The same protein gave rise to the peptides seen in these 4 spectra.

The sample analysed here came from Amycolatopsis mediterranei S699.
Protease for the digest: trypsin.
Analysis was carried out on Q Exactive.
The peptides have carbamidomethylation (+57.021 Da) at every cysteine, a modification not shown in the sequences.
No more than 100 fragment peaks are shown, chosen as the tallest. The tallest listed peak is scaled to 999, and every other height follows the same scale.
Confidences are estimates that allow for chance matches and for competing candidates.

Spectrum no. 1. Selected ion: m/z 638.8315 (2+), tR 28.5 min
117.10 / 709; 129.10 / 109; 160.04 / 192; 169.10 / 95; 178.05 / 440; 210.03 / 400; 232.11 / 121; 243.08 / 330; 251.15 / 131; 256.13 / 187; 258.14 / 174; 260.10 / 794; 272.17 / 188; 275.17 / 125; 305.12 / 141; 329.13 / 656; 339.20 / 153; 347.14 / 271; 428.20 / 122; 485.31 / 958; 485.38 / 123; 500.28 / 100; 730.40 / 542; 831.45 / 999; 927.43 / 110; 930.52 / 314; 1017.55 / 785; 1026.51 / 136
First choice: VCSVTGSTPIQK [99%]
Assigned peaks:
129.10: y1-H2O
232.11: a2
258.14: y2-NH3
260.10: b2
275.17: y2
329.13: b3-H2O
339.20: internal-PIQ
347.14: b3
428.20: b4-H2O
485.31: y4
500.28: y10-H2O^2
730.40: y7
831.45: y8
930.52: y9
1017.55: y10

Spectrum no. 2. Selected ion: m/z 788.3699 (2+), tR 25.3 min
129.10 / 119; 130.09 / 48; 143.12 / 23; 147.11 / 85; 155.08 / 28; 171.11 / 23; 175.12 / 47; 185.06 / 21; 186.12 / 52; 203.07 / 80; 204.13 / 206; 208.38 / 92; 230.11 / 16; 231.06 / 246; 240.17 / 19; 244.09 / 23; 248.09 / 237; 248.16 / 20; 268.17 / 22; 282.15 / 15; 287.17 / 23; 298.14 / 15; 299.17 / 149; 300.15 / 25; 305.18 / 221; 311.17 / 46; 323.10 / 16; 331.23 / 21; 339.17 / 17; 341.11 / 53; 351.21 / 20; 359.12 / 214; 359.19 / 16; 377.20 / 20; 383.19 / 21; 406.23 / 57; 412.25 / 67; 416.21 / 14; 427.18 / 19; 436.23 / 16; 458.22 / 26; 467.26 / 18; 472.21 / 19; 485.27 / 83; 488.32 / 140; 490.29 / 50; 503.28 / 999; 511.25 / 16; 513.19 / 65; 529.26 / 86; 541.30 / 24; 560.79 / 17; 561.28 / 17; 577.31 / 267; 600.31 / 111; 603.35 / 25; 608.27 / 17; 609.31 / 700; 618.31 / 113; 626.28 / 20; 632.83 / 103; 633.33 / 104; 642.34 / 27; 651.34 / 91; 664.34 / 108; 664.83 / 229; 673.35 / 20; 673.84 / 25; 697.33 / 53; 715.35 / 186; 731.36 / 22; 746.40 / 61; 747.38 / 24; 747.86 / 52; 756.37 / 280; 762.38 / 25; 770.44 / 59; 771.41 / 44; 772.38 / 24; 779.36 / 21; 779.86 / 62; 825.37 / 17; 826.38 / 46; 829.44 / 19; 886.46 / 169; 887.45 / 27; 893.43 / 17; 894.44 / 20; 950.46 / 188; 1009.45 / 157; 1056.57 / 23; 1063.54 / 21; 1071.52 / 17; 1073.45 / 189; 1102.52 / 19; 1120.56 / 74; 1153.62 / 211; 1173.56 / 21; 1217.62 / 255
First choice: DDQPGLGM[Oxidation]KDPTTGK [99%]
Assigned peaks:
129.10: y1-H2O
130.09: y1-NH3
143.12: internal-GL-CO
147.11: y1
155.08: internal-PG
171.11: internal-GL
186.12: y2-H2O
203.07: a2
204.13: y2
231.06: b2
244.09: internal-DQ
268.17: internal-PGL
282.15: internal-PTT-H2O
287.17: y3-H2O
300.15: internal-PTT
305.18: y3
341.11: b3-H2O
359.12: b3
406.23: y4
485.27: y5-H2O
503.28: y5
513.19: b5
560.79: y11^2
577.31: y12-CH4SO^2
609.31: y12^2
618.31: y6
626.28: b6
664.34: y13-H2O^2
664.83: y13-NH3^2
673.35: y13^2
746.40: y7
756.37: precursor-CH4SO^2
779.36: precursor-H2O^2
779.86: precursor-NH3^2
829.44: y8-CH4SO
886.46: y9-CH4SO
893.43: y8
950.46: y9
1009.45: b10-CH4SO
1056.57: y11-CH4SO
1063.54: y10
1073.45: b10
1120.56: y11
1153.62: y12-CH4SO
1217.62: y12

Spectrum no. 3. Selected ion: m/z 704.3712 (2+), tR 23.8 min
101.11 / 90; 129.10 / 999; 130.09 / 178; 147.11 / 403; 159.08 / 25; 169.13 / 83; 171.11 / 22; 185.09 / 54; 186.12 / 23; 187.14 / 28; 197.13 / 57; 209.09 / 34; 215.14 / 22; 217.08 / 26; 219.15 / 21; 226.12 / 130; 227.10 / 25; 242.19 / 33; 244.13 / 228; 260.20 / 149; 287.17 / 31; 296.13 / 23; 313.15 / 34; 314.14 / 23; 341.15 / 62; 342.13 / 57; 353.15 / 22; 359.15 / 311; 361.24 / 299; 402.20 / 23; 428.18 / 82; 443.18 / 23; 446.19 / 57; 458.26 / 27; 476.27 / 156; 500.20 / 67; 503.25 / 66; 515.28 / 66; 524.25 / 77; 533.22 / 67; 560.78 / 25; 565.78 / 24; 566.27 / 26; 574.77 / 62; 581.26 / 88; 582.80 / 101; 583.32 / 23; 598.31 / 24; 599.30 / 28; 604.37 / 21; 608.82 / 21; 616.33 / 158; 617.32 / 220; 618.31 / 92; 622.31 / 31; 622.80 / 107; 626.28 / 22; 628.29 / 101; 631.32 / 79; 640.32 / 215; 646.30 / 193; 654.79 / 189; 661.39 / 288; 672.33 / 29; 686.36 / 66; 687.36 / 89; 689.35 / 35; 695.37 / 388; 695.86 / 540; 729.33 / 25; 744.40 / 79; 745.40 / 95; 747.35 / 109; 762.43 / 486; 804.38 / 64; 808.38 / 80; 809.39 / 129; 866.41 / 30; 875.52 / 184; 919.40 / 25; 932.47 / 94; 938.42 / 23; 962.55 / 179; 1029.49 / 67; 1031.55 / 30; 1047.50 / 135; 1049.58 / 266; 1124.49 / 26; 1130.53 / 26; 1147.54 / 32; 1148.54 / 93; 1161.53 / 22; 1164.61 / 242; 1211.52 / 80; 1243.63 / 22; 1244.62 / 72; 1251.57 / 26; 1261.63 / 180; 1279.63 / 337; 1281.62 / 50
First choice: KDDSSITGKDTLK [99%]
Assigned peaks:
101.11: a1
129.10: y1-H2O
130.09: y1-NH3
147.11: y1
159.08: internal-TG
186.12: internal-GK
187.14: internal-IT-CO
197.13: internal-IT-H2O
215.14: internal-IT
217.08: internal-DT
226.12: b2-H2O
227.10: b2-NH3
242.19: y2-H2O
244.13: b2
260.20: y2
287.17: internal-TGK
341.15: b3-H2O
342.13: b3-NH3
359.15: b3
361.24: y3
402.20: internal-TGKD
428.18: b4-H2O
446.19: b4
458.26: y4-H2O
476.27: y4
524.25: b10^2
533.22: b5
574.77: b11^2
582.80: y11^2
604.37: y5
618.31: a6
622.31: b12-H2O^2
622.80: b12-NH3^2
628.29: b6-H2O
631.32: b12^2
640.32: y12^2
646.30: b6
661.39: y6
695.37: precursor-H2O^2
695.86: precursor-NH3^2
729.33: b7-H2O
747.35: b7
762.43: y7
804.38: b8
875.52: y8
932.47: b9
962.55: y9
1029.49: b10-H2O
1047.50: b10
1049.58: y10
1130.53: b11-H2O
1148.54: b11
1164.61: y11
1261.63: b12
1279.63: y12

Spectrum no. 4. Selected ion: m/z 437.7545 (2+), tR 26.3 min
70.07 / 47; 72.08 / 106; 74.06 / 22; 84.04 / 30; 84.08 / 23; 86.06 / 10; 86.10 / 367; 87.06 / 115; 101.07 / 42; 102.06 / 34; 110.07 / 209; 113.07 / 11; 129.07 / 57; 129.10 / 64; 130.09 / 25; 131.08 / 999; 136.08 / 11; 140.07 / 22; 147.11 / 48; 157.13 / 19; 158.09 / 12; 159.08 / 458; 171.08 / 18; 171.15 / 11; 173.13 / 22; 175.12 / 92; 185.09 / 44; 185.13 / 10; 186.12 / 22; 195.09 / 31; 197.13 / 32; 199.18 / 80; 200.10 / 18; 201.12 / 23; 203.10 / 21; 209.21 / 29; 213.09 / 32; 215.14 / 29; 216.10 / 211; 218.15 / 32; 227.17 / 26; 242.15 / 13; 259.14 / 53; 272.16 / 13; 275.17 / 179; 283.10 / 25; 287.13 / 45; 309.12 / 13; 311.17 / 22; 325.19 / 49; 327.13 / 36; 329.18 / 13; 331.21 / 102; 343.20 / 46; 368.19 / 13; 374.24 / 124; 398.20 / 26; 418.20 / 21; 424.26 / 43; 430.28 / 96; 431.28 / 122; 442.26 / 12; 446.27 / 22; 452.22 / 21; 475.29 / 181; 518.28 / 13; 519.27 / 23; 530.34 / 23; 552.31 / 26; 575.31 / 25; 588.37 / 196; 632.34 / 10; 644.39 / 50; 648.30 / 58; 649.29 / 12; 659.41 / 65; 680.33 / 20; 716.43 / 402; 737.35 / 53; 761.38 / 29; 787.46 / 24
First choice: SAGALTVGAK [99%]
Assigned peaks:
72.08: imm(V)
74.06: imm(T)
84.08: imm(K-NH3)
86.10: imm(L/I)
101.07: internal-AG-CO
129.07: internal-AG
129.10: y1-H2O
130.09: y1-NH3
131.08: a2
147.11: y1
157.13: internal-AL-CO
159.08: b2
185.13: internal-AL
197.13: internal-LT-H2O
200.10: internal-AGA
201.12: y2-NH3
215.14: internal-LT
216.10: b3
218.15: y2
242.15: internal-GAL
259.14: a4
275.17: y3
287.13: b4
329.18: internal-TVGA
343.20: internal-GALT
374.24: y4
475.29: y5
588.37: y6
659.41: y7
716.43: y8
787.46: y9

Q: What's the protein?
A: ABC transporter substrate-binding protein (RAM_12015, A0A9R0NUI9).

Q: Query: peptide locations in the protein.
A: SAGALTVGAK (67-76), DDQPGLGMKDPTTGK (77-91), KDDSSITGKDTLK (167-179), VCSVTGSTPIQK (183-194).

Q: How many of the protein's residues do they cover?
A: 50 of 308 residues, which is 16%.